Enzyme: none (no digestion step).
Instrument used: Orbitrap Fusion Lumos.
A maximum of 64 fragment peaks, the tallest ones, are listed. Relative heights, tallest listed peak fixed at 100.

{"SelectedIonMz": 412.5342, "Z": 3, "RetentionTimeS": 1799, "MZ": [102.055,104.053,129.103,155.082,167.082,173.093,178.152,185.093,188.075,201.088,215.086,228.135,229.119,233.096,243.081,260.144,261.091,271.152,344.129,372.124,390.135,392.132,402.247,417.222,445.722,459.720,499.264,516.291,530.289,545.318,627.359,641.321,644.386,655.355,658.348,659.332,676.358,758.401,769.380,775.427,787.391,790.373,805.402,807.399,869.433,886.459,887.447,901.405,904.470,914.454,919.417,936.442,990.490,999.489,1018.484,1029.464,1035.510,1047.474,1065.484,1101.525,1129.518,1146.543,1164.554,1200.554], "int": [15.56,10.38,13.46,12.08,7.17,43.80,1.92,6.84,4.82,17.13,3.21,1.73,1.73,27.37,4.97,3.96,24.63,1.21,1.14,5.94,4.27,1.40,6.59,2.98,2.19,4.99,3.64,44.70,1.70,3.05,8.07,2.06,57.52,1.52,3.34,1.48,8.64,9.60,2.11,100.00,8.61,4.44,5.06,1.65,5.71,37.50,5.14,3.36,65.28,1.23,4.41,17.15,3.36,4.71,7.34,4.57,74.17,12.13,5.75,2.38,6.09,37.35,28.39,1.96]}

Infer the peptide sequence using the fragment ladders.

The precursor m/z of 412.5342 at charge 3+ translates to a neutral mass of 1234.581 Da.

Beginning at water plus a proton (19.018), read the y ions from the C-terminus:
y ion 402.247: +383.229 = a stretch that the mass alone does not identify
y ion 516.291: +114.044 = N
y ion 644.386: +128.095 = K
y ion 775.427: +131.041 = M
y ion 904.470: +129.043 = E
y ion 1035.510: +131.040 = M
y ion 1164.554: +129.044 = E
Intact peptide (MH+) less the final y ion: 71.03 = A

These steps get as far as AEMEMKN[383.229 Da], leaving the gaps open.

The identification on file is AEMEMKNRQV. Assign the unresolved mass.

- RQV: calculated 383.228, observed 383.229
The whole peptide comes to 1234.580 Da, against 1234.581 measured.

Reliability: 0.99
Assignments: 102.06: imm(E); 104.05: imm(M); 173.09: a2; 201.09: b2; 228.14: y2-H2O; 229.12: y2-NH3; 233.10: EM-CO internal; 243.08: EM-H2O internal; 260.14: MK internal; 261.09: EM internal; 271.15: NR internal; 372.12: EME-H2O internal; 390.14: EME internal; 392.13: MEM internal; 402.25: y3; 499.26: y4-NH3; 516.29: y4; 530.29: MKNR internal; 627.36: y5-NH3; 644.39: y5; 758.40: y6-NH3; 775.43: y6; 886.46: y7-H2O; 887.45: y7-NH3; 904.47: y7; 1018.48: y8-NH3; 1035.51: y8; 1146.54: y9-H2O; 1164.55: y9